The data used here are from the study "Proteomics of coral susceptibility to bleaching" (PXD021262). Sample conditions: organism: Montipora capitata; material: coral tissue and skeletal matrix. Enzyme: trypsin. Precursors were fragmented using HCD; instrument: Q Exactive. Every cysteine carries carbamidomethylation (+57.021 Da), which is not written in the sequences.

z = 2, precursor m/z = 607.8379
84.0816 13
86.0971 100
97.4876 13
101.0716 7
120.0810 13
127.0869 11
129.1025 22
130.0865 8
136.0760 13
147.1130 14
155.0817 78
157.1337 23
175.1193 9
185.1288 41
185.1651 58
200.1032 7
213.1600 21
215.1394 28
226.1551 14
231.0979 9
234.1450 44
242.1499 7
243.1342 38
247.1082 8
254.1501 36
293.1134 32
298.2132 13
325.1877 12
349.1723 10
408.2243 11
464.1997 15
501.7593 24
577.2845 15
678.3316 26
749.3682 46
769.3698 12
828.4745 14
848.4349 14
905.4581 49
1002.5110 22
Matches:
1. VLPGVATLDDSK, probability 99%
Modified residues: none | Chemical formula: C53H91N13O19 | Precursor error: +4.8 ppm | Share of listed intensity explained: 70% | Bond coverage: 10 of 11
Fragment ions:
| m/z | ion |
|---|---|
| 84.08 | imm(K-NH3) |
| 86.10 | imm(L/I) |
| 127.09 | int PG-CO |
| 129.10 | y1-H2O |
| 130.09 | y1-NH3 |
| 147.11 | y1 |
| 155.08 | int PG |
| 185.17 | a2 |
| 213.16 | b2 |
| 215.14 | int TL |
| 234.15 | y2 |
| 254.15 | int PGV |
| 325.19 | int PGVA |
| 349.17 | y3 |
| 464.20 | y4 |
| 501.76 | y10^2 |
| 577.28 | y5 |
| 678.33 | y6 |
| 749.37 | y7 |
| 848.43 | y8 |
| 905.46 | y9 |
| 1002.51 | y10 |